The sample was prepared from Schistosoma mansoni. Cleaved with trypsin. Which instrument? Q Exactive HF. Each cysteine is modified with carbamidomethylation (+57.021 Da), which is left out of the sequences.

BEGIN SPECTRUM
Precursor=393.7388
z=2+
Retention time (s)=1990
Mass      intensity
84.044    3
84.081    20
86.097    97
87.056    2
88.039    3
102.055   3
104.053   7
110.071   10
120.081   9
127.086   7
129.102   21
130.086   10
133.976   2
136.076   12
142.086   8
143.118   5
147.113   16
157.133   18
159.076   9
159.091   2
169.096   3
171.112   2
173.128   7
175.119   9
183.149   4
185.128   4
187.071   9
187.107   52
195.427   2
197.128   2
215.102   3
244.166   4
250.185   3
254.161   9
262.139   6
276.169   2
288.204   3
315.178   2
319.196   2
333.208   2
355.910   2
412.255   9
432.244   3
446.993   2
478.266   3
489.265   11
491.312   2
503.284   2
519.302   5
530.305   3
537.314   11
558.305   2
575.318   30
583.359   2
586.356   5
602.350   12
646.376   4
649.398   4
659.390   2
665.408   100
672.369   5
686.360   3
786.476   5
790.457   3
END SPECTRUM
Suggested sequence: ALIGAVDK (prob. 99%)
Modifications: none | Formula: C35H63N9O11 | Monoisotopic mass: 785.4647 Da | Observed mass: 785.463 Da
Fragment ions: [(147.11, "y1"), (262.14, "y2"), (432.24, "y4"), (489.27, "y5"), (602.35, "y6"), (185.13, "b2"), (129.10, "y1-H2O"), (130.09, "y1-NH3"), (157.13, "a2"), (786.48, "precursor"), (84.08, "immonium K-NH3"), (86.10, "immonium L/I"), (88.04, "immonium D")]